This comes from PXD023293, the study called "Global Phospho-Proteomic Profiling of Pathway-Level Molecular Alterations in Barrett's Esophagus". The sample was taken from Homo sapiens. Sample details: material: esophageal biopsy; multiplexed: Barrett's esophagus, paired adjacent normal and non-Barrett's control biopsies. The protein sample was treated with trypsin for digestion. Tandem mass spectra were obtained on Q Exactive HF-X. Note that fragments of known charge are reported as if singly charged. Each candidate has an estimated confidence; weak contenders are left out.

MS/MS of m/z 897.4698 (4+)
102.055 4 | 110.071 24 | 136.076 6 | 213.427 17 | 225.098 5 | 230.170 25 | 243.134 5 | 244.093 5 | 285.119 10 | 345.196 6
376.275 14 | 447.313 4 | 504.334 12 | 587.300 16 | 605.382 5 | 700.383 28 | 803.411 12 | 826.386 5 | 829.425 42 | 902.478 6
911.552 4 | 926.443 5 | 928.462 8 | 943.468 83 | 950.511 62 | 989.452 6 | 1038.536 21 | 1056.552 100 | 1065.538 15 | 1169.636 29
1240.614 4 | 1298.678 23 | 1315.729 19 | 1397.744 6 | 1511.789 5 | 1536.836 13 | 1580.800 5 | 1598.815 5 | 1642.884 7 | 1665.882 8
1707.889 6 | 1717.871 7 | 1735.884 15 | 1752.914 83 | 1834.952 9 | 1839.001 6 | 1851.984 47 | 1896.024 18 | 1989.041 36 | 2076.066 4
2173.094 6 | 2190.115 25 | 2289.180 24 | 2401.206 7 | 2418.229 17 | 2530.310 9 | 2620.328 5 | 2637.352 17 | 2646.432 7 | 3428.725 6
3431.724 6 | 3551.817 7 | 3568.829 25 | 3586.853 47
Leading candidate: (tmt)-DQNLENLIEVNSHVSENK(tmt)N(deam)GSSNTGAK(tmt) (secure)
Calculated mass: 3585.8479 Da; Precursor error: +0.6 ppm; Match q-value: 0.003; Protein: Sciellin (SCEL, O95171); Position in protein: 544-570; Species: Homo sapiens; Residues whose order the peaks leave open: Q2-N3, N17-K18, G20-N23
Matched peaks:
imm(E)	102.055
imm(H)	110.071
SH internal	225.098
whole tag	230.170
LE internal	243.134
EN internal	244.093
b1+	345.196
y1+	376.275
y2+	447.313
y3+	504.334
b3+	587.300
y4+	605.382
b4+	700.383
b5+	829.425
b6-NH3+	926.443
b6+	943.468
y8+	950.511
y16++	1038.536
b7+	1056.552
y9+	1065.538
b8+	1169.636
b9+	1298.678
b10+	1397.744
b11+	1511.789
y11+	1536.836
b12-H2O+	1580.800
b12+	1598.815
y12+	1665.882
a13+	1707.889
b13-H2O+	1717.871
b13+	1735.884
y13+	1752.914
b14+	1834.952
y14+	1851.984
y15+	1989.041
y16+	2076.066
y17-NH3+	2173.094
y17+	2190.115
y18+	2289.180
y19-NH3+	2401.206
y19+	2418.229
b19-NH3+	2620.328
b19+	2637.352
precursor+	3586.853